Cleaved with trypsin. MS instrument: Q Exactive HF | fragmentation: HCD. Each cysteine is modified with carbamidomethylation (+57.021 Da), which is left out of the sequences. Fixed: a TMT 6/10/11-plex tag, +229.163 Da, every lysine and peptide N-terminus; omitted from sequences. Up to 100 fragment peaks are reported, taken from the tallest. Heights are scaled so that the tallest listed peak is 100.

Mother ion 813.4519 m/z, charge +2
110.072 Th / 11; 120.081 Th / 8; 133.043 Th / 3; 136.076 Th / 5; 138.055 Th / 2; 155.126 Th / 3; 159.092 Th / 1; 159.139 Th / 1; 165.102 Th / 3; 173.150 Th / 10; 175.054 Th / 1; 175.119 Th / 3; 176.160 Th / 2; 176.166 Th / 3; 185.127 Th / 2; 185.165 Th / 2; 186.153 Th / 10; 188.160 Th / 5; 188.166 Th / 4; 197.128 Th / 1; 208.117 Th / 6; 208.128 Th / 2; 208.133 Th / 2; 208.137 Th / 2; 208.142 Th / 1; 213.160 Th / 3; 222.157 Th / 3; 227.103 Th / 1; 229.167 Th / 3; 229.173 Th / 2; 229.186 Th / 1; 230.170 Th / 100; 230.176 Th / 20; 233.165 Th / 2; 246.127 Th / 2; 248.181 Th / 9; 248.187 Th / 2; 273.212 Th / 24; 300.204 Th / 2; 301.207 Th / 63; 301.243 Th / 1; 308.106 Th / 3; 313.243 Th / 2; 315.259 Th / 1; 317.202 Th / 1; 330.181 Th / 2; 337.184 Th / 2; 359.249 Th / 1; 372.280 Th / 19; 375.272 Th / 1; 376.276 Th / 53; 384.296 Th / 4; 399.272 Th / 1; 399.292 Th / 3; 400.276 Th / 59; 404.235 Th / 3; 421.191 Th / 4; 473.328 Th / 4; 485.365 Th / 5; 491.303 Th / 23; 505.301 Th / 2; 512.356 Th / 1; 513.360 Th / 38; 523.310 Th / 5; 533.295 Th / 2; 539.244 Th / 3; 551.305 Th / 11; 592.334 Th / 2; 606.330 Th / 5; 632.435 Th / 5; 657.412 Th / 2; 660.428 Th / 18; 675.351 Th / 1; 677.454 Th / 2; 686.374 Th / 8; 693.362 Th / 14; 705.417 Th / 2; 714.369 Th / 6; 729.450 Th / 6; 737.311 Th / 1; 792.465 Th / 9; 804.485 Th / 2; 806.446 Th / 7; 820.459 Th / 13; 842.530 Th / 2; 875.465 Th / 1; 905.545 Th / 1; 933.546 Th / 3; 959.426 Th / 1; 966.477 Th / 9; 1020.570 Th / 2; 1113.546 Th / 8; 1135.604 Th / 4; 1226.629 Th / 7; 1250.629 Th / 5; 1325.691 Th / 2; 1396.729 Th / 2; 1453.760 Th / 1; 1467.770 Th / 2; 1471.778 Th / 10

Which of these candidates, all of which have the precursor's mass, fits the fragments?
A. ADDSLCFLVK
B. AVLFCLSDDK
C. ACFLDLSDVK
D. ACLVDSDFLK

B; AVLFCLSDDK. Totals of matched b and y ions: 4 for A, 18 for B, 4 for C and 5 for D.

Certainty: very strong, 99%
Explained peaks: 120.081 imm. F, 133.043 imm. C(cam), 185.165 internal VL-CO, 213.160 internal VL, 230.170 whole tag, 273.212 a1+, 301.207 b1+, 308.106 internal FC, 359.249 y1-NH3+, 372.280 a2+, 376.276 y1+, 400.276 b2+, 421.191 internal LFC, 485.365 a3+, 491.303 y2+, 513.360 b3+, 606.330 y3+, 632.435 a4+, 660.428 b4+, 675.351 y4-H2O+, 693.362 y4+, 792.465 a5+, 806.446 y5+, 820.459 b5+, 905.545 a6+, 933.546 b6+, 966.477 y6+, 1020.570 b7+, 1113.546 y7+, 1135.604 b8+, 1226.629 y8+, 1250.629 b9+, 1325.691 y9+